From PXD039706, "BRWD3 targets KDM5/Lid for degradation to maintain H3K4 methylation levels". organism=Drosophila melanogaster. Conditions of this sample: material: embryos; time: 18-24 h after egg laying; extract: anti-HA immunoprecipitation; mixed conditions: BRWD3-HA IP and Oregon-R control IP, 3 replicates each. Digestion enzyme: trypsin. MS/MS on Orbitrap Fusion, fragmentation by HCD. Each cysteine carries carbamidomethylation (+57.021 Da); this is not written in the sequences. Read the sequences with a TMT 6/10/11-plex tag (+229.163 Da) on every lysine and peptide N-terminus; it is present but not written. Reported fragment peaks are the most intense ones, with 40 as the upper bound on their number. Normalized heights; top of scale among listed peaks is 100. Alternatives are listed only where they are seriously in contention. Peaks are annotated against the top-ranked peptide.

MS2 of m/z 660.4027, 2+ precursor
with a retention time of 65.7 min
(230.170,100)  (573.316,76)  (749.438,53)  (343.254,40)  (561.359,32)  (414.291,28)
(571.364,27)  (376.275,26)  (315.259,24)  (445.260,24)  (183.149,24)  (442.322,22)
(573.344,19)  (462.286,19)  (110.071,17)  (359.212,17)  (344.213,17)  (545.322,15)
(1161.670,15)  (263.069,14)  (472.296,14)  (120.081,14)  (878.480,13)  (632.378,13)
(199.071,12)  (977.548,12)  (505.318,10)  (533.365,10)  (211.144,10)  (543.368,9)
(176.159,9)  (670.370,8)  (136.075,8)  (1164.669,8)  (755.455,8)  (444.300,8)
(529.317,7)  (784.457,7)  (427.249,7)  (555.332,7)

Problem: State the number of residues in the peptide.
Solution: 7 residues in total.

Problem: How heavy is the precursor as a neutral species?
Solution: The value is 1318.791 Da, the product of (m/z − 1.00728) and 2.

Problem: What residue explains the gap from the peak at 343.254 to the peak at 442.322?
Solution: The residue matching the gap of 99.068 is valine (V), residue mass 99.068.

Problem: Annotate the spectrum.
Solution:
immonium F	120.081
cleaved tag	230.170
a1	315.259
b1	343.254
y1	376.275
b2	442.322
y2	505.318
a3	543.368
b3	571.364
y4	749.438
y5	878.480
y6	977.548

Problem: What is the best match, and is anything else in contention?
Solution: IVEPFEK
Reliability: high

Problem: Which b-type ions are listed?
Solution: b1, b2 and b3.